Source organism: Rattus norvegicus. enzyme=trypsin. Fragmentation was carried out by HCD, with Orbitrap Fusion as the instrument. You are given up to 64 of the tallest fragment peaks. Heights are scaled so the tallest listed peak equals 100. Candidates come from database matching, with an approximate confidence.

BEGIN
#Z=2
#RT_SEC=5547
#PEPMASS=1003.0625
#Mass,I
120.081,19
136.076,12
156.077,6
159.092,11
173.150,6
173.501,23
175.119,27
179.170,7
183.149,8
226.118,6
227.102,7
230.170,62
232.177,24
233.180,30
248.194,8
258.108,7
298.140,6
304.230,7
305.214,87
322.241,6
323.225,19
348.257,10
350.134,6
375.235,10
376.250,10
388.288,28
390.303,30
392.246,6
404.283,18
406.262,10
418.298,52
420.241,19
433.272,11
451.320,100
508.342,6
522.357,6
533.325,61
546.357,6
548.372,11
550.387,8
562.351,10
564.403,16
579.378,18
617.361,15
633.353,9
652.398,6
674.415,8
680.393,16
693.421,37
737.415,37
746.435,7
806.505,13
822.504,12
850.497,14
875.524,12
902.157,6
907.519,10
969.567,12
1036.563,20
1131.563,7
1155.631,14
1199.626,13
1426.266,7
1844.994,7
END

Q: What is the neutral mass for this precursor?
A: A neutral mass of 2004.110 Da follows from (m/z − 1.00728) × 2.

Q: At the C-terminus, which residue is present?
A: Lysine (K).

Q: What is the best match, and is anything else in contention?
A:
1. (tmtpro)-LDFGIGEYINQK(tmtpro) [almost certain]

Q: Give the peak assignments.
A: immonium F (120.081) | immonium Y (136.076) | tag ion (305.214) | int. GEY (350.134) | a(1) (390.303) | b(1) (418.298) | y(1) (451.320) | b(2) (533.325) | y(2)-NH3 (562.351) | y(2) (579.378) | a(3) (652.398) | b(3) (680.393) | y(3) (693.421) | b(4) (737.415) | y(4) (806.505) | a(5) (822.504) | b(5) (850.497) | b(6) (907.519) | y(5) (969.567) | b(7) (1036.563) | y(7) (1155.631) | b(8) (1199.626)

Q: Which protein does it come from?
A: Reticulophagy regulator 1 (Retreg1, Q5FVM3), residues 236 to 247; the same sequence is also encoded elsewhere (other genes: 2).

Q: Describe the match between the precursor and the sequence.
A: m/z (calc) = 1003.0661; error = -3.6 ppm.

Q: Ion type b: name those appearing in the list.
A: b1, b2, b3, b4, b5, b6, b7 and b8.

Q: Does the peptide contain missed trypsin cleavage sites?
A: None present.